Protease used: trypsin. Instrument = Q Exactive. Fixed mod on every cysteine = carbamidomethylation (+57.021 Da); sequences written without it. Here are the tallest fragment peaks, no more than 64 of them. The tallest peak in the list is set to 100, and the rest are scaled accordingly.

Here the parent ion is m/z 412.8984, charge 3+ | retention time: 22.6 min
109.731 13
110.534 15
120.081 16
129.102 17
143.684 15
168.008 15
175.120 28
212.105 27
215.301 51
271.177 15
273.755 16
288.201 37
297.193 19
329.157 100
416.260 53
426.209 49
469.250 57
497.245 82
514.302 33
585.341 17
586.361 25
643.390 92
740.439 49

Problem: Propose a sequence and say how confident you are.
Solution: RGDPAPGGIGAIR
Assignment confidence: 99%
Also possible: n/a

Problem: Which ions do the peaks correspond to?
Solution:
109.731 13 unknown
110.534 15 unknown
120.081 16 unknown
129.102 17 unknown
143.684 15 unknown
168.008 15 unknown
175.120 28 y(1)
212.105 27 unknown
215.301 51 unknown
271.177 15 y(2)-NH3
273.755 16 unknown
288.201 37 y(2)
297.193 19 unknown
329.157 100 b(3)
416.260 53 y(4)
426.209 49 b(4)
469.250 57 a(5)
497.245 82 b(5)
514.302 33 unknown
585.341 17 unknown
586.361 25 y(6)
643.390 92 y(7)
740.439 49 y(8)